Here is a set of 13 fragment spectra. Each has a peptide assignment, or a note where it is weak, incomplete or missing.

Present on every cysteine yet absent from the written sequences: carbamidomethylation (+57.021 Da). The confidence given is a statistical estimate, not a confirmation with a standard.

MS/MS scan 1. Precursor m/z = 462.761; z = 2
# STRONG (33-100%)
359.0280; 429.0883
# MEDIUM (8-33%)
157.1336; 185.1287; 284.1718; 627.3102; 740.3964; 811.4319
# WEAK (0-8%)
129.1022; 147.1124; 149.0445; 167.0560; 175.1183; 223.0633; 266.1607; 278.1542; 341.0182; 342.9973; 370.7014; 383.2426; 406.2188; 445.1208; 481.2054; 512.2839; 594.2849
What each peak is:
y1 147.11
y2 284.17
y3 383.24
y4 512.28
y5 627.31
y6 740.40
y6²⁺ 370.70
y7 811.43
y7²⁺ 406.22
b2 185.13
y1-H2O 129.10
y2-H2O 266.16
a2 157.13
int. DEVH 481.21
Proposed sequence: LAIDEVHK
Confidence in the match: 99%

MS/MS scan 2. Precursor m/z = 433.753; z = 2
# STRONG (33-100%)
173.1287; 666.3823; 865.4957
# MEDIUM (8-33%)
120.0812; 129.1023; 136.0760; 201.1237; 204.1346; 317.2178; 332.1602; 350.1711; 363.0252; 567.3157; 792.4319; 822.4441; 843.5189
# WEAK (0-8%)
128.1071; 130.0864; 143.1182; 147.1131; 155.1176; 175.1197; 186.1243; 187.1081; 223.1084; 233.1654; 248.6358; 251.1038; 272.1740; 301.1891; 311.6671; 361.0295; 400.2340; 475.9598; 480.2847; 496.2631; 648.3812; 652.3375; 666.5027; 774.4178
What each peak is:
y1 147.11
y2 204.13
y3 317.22
y4 480.28
y5 567.32
y6 666.38
b2 201.12
y1-H2O 129.10
y1-NH3 130.09
y2-H2O 186.12
y2-NH3 187.11
a2 173.13
int. SY-CO 223.11
int. SY 251.10
int. VSY-H2O 332.16
int. VSY 350.17
Imm-Y 136.08
Proposed sequence: TVVSYLGK
Confidence in the match: 98%

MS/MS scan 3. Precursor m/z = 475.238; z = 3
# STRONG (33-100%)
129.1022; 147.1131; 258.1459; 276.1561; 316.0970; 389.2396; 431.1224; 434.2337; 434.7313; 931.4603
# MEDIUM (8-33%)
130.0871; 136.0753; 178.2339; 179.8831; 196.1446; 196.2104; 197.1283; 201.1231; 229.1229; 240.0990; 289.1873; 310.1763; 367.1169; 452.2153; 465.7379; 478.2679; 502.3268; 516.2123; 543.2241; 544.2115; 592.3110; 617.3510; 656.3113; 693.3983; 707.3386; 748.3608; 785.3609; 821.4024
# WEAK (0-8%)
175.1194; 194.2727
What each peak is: no assignments
Proposed sequence: unassigned

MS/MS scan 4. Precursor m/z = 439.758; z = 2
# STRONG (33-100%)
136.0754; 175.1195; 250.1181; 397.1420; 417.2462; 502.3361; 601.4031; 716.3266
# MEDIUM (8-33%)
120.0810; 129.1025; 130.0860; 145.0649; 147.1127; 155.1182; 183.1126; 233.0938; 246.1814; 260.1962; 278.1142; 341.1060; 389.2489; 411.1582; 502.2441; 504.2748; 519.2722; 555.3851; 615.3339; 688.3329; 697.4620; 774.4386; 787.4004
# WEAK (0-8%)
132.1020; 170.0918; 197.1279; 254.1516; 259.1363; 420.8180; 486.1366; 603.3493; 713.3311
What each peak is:
y1 175.12
y3 389.25
y4 502.34
y5 601.40
b2 278.11
b5 603.35
a2 250.12
Imm-Y 136.08
Proposed sequence: NYVLLTR
Confidence in the match: 80%
Not ruled out: anything else (prob. 20%)

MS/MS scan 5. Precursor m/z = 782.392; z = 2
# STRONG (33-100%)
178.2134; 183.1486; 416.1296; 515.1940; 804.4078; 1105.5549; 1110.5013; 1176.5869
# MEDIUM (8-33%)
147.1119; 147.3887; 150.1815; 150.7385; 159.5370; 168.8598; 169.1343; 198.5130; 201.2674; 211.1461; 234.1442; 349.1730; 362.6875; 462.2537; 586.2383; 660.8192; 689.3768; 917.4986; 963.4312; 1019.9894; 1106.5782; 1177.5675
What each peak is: no assignments
Proposed sequence: no reliable match

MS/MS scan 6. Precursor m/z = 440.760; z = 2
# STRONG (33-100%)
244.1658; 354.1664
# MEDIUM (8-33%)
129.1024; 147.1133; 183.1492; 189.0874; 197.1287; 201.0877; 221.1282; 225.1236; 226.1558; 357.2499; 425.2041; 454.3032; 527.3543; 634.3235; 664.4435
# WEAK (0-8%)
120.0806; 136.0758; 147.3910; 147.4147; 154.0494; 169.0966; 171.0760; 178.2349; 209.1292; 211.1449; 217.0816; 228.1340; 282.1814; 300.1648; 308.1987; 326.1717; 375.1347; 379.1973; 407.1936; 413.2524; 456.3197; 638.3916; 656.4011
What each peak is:
y1 147.11
y2 244.17
y3 357.25
y4 454.30
y6 664.44
b2 217.08
y1-H2O 129.10
y2-H2O 226.16
a2 189.09
int. PLP 308.20
Proposed sequence: SEPLPLPK
Confidence in the match: 80%
Not ruled out: anything else (prob. 20%)

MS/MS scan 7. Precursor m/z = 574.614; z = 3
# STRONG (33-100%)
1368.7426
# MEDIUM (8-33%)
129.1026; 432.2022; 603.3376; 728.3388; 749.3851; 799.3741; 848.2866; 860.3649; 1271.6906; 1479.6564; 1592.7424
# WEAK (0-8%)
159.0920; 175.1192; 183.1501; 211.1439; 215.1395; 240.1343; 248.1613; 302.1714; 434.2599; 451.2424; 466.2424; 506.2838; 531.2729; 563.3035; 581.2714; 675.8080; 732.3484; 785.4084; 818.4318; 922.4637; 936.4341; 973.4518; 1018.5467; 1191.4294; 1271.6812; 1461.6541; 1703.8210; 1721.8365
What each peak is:
y2 248.16
y4 434.26
y5 563.30
y6 749.39
b7 860.36
b8 973.45
y1-H2O 129.10
p 1721.84
Imm-W 159.09
Proposed sequence: TQEKDEEIWESVTK
Confidence in the match: 90%

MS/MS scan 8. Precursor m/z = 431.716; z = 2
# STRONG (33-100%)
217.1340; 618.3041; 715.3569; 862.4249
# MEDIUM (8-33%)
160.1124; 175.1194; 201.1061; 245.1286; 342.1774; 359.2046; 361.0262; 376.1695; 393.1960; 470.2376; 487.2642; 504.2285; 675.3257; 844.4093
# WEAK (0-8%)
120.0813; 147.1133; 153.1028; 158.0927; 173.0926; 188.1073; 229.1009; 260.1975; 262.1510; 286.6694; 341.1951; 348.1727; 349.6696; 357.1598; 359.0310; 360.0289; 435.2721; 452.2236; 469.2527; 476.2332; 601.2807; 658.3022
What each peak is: no assignments
Proposed sequence: unidentified

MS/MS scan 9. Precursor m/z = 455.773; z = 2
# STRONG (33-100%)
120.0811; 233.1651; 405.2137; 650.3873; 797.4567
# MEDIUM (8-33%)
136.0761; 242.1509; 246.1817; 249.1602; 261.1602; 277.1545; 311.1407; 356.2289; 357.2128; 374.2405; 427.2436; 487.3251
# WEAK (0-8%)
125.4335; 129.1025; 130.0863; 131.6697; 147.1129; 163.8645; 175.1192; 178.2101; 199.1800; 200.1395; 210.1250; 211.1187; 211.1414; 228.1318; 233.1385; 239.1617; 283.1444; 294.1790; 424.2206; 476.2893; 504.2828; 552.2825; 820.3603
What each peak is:
y1 147.11
y2 246.18
y3 374.24
y4 487.33
y5 650.39
y6 797.46
b2 261.16
b3 424.22
y1-H2O 129.10
y1-NH3 130.09
y3-H2O 356.23
y3-NH3 357.21
a2 233.17
int. LQ 242.15
int. YL-CO 249.16
int. YL 277.15
int. FY-CO 283.14
int. FY 311.14
int. YLQ 405.21
int. YLQV 504.28
int. FYLQ 552.28
Imm-F 120.08
Imm-Y 136.08
Proposed sequence: LFYLQVK
Confidence in the match: 90%

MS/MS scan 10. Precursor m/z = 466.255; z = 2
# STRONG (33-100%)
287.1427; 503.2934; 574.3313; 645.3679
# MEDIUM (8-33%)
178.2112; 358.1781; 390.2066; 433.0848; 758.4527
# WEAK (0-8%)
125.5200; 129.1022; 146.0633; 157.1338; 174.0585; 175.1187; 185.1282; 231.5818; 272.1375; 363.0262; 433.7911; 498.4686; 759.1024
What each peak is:
y1 175.12
y5 574.33
y6 645.37
y7 758.45
b1 174.06
b2 287.14
b3 358.18
a1 146.06
int. LA-CO 157.13
int. LA 185.13
Proposed sequence: (+42.01)-MLANTIAR
Confidence in the match: 80%
Not ruled out: anything else (prob. 20%)

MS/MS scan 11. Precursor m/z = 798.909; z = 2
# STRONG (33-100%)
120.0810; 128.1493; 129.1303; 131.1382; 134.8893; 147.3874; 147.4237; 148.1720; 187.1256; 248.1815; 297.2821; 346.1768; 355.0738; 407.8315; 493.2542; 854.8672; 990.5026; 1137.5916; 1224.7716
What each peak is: no assignments
Proposed sequence: unidentified

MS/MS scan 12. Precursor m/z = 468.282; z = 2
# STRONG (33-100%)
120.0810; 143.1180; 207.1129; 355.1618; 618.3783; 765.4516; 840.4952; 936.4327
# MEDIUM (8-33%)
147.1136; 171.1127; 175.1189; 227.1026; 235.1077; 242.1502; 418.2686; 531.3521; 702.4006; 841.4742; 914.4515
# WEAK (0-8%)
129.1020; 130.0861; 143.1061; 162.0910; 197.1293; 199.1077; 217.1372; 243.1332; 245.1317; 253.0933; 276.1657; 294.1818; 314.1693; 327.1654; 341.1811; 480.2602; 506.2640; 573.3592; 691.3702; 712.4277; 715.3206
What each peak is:
y1 147.11
y4 418.27
y5 531.35
y6 618.38
y7 765.45
b2 171.11
y1-H2O 129.10
y1-NH3 130.09
a2 143.12
int. FS-CO 207.11
int. FS 235.11
Imm-F 120.08
Proposed sequence: AVFSISAIK
Confidence in the match: 90%

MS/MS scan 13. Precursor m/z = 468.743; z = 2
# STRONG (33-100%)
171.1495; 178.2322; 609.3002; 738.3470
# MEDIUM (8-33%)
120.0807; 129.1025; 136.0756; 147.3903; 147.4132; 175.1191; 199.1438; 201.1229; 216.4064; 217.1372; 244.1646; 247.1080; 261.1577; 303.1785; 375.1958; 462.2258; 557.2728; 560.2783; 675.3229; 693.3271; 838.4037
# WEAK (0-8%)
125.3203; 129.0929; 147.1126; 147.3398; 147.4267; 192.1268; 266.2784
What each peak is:
y1 147.11
y2 261.16
y3 375.20
y5 609.30
y6 738.35
b2 199.14
y1-H2O 129.10
a2 171.15
Imm-F 120.08
Proposed sequence: VVESFNNK
Confidence in the match: 80%
Not ruled out: anything else (prob. 20%)

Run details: Species in the dataset: Spodoptera frugiperda and Trichoplusia ni. The enzyme used for digestion was trypsin. Note that fragments of known charge are reported as if singly charged.